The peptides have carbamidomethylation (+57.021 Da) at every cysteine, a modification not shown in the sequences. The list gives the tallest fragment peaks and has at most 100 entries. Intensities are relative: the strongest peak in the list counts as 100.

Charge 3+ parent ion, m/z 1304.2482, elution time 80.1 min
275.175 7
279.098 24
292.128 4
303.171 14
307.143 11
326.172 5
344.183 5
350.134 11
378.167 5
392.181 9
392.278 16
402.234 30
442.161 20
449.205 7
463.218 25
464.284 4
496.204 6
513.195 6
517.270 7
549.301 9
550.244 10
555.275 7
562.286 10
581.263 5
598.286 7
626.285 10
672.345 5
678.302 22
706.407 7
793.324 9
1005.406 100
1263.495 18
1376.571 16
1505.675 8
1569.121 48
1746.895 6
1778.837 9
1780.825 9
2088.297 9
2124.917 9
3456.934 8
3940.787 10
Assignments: {"y8": 1005.406, "b4": 463.218, "int. YD": 279.098, "y5": 678.302, "int. YDY": 442.161, "y10": 1263.495, "y11": 1376.571, "y2": 307.143, "b5": 626.285, "y4": 550.244, "int. LYD": 392.181, "y18": 2124.917, "y6": 793.324, "a5": 598.286, "int. PDDQG": 513.195, "int. DYV": 378.167}
Best match: ALYDYVGQDGDEISFLAGDTFEKLEEPDDQGWCK
Posterior probability: 0.90
Close rivals: nothing close
Mods: only the fixed ones
Share of listed intensity explained: 53%
Backbone bonds with an ion: 10 of 33
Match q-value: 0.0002
Source protein: Putative membrane traffic protein (G4V9S3)
Organism: Schistosoma mansoni
Neutral mass: 3909.723 Da
Stretches of unproven order: A1-D4, V6-L16, A17-K23, P27-D28, G31-W32, C33-K34

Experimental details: Species sampled: Schistosoma mansoni. Experimental condition: material: esophageal fragment; time: adult, 45 days after mouse infection. Proteolysis: trypsin.